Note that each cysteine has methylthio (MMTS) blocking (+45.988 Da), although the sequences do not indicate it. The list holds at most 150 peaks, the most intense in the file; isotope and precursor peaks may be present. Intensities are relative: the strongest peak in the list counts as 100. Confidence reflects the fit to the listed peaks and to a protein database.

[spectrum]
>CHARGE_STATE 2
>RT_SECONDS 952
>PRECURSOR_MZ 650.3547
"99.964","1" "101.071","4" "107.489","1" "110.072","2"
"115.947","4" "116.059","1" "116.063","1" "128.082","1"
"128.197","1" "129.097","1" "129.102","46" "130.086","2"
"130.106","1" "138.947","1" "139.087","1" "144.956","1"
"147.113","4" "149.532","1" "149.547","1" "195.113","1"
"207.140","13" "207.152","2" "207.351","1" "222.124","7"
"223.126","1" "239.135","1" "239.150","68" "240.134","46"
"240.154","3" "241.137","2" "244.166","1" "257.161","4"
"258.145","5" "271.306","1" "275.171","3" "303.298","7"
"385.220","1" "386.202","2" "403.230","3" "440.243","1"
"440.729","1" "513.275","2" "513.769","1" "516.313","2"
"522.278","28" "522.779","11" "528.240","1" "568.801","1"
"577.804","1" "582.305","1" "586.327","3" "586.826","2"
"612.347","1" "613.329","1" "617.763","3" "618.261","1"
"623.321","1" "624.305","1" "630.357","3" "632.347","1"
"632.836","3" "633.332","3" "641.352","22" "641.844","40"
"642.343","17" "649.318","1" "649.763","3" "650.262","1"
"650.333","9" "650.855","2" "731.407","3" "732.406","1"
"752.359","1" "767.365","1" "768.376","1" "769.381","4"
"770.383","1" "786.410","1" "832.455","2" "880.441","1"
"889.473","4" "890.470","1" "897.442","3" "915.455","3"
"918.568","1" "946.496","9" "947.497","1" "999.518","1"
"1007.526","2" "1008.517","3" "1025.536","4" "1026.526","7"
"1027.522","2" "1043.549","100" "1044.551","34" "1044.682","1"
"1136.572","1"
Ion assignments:
y(10) 1043.549
b(2)-H2O 239.150
b(2)-NH3 240.134
y(1)-H2O 129.102
p-NH3 2+ 641.844
y(10) 13C 1044.551
y(10) 2+ 522.278
p-H2O 2+ 641.352
p-NH3 2+ 13C 642.343
y(10) 2+ 13C 522.779
y(9) 946.496
y(10)-NH3 1026.526
y(2)-NH3 258.145
y(8) 889.473
b(10) 1025.536
b(2) 257.161
y(1) 147.113
a(1) 101.071
b(2)-H2O 13C 240.154
b(10)-NH3 1008.517
y(2) 275.171
y(11) 2+ 586.327
y(6) 731.407
y(3) 403.230
y(5) 630.357
b(2)-NH3 13C 241.137
y(10)-NH3 13C 1027.522
y(3)-NH3 386.202
y(1)-NH3 130.086
b(10)-H2O 1007.526
y(11) 2+ 13C 586.826
b(10) 2+ 513.275
y(4) 516.313
y(7) 832.455
y(1)-H2O 13C 130.106
y(9) 13C 947.497
y(10)-NH3 2+ 513.769
int. PGGTTN 528.240
y(5)-NH3 613.329
b(11)-NH3 1136.572
y(3)-H2O 385.220
b(9)-NH3 2+ 440.729
y(6) 13C 732.406
y(8) 13C 890.470
b(8)-NH3 767.365
b(9)-H2O 2+ 440.243
First choice: QKPGGTTNLQQK
Probability: 0.99
Monoisotopic mass: 1298.6943 Da
Precursor error: +0.4 ppm
Cleavages seen: 11 of 11
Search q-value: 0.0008
Organism: Mus musculus
Order taken from the database: none

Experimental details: Organism: Mus musculus. Sample conditions: strain: TSGFP trophoblast stem cell line; material: trophoblast stem cells; genotype: Tbl1x-3xFlag overexpression; treatment: PD0325901; dose: 3 µM; extract: anti-FLAG co-immunoprecipitation of nuclear extract, on-bead digest; method: Q Exactive HF. The proteins underwent trypsin digestion. These are HCD spectra.